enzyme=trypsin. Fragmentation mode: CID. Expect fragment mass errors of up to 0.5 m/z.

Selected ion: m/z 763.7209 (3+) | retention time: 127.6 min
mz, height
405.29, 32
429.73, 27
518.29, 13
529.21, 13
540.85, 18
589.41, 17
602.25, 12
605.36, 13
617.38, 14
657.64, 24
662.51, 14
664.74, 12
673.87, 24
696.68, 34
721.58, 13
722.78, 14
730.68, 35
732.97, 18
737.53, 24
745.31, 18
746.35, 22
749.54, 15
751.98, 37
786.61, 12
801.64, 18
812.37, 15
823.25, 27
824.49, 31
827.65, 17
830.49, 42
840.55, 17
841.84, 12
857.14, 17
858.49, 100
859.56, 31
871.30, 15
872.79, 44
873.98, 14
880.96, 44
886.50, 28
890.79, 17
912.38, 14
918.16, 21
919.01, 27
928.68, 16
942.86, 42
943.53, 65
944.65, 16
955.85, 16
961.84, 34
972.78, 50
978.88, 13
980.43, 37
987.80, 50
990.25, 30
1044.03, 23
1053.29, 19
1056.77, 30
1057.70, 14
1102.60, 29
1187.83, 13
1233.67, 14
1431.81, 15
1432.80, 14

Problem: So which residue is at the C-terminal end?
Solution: Arginine, i.e. R.

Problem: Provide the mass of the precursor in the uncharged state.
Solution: 2288.141 Da. Working: subtract the proton mass 1.00728 from the m/z, then multiply by 3.

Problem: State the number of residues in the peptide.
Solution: 21 amino acid residues.

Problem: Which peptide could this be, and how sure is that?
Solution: {"ALMTNAEVIIMDEPTAALTER": 0.99}

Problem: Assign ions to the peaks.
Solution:
| m/z | ion |
|---|---|
| 405.29 | y3 |
| 518.29 | y4 |
| 589.41 | y5 |
| 602.25 | b6 |
| 617.38 | y11^2 |
| 673.87 | y12^2 |
| 721.58 | y13-H2O^2 |
| 730.68 | y13^2 |
| 830.49 | b8 |
| 840.55 | y8-H2O |
| 858.49 | y8 |
| 859.56 | y8 isotope |
| 886.50 | b17^2 |
| 942.86 | b18^2 |
| 943.53 | b9 |
| 944.65 | b9 isotope |
| 987.80 | y18^2 |
| 1053.29 | y19^2 |
| 1056.77 | b10 |
| 1057.70 | b10 isotope |
| 1102.60 | y10 |
| 1187.83 | b11 |
| 1233.67 | y11 |
| 1431.81 | b13 |
| 1432.80 | b13 isotope |

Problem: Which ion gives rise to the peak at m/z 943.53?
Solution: Ion b9 is the peak at m/z 943.53: the first 9 residues (ALMTNAEVI), charge 1+.

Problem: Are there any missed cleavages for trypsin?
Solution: No, none.

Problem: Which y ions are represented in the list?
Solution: y3, y4, y5, y8, y10, y11, y12, y13, y18 and y19.

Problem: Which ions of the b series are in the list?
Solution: b6, b8, b9, b10, b11, b13, b17 and b18.